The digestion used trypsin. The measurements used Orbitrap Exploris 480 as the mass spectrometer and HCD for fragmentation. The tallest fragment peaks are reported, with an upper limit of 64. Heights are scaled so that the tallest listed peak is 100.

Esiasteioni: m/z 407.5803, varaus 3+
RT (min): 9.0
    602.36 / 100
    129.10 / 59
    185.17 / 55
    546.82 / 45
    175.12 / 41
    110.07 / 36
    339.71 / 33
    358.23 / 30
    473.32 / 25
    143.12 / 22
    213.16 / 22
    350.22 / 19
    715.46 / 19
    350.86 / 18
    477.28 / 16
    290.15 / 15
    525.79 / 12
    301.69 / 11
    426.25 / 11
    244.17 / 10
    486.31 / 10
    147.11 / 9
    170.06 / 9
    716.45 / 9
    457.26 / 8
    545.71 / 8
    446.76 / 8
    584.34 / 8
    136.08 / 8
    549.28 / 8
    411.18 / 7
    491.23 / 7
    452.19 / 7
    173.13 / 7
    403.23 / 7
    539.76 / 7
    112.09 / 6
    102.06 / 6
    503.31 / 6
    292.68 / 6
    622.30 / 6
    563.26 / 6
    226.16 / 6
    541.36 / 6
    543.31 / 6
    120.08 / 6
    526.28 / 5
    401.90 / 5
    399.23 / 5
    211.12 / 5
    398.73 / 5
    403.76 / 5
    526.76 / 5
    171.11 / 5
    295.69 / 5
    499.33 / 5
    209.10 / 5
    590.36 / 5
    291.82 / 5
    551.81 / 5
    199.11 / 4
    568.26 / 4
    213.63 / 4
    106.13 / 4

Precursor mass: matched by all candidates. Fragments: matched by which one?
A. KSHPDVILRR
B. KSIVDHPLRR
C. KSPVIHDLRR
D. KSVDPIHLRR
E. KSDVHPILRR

B. Tally of matched b and y ions: 3 for A, 6 for B, 3 for C, 3 for D and 3 for E.

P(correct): 99%
Ions assigned: 110.07: H immonium; 112.09: R-NH3 immonium; 175.12: y1; 199.11: b2-NH3; 339.71: y5²⁺; 401.90: prec-NH3³⁺; 446.76: y7²⁺; 503.31: y8²⁺; 526.28: b5-NH3; 541.36: y4; 546.82: y9²⁺